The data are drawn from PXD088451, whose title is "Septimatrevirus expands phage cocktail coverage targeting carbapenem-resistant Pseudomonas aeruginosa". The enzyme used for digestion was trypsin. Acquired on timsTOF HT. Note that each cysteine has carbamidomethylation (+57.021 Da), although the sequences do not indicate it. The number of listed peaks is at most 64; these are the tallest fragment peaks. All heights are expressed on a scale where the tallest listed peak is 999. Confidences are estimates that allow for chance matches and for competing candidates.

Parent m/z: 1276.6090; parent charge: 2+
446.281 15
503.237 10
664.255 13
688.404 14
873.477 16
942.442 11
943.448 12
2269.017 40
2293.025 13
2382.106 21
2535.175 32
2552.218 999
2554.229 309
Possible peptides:
* GILCGGPTDAVDM[+15.9949]NVYANEIWLK (0.90)
Chemical formula: C112H174N28O36S2
Calculated monoisotopic mass: 2551.2087 Da
Matched intensity: 76%
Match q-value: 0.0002
Annotated peaks: 446.281 y3 | 688.404 y5 | 873.477 y7 | 942.442 b10 | 943.448 b10 iso1 | 2269.017 y20 | 2293.025 b21 | 2382.106 y21 | 2552.218 precursor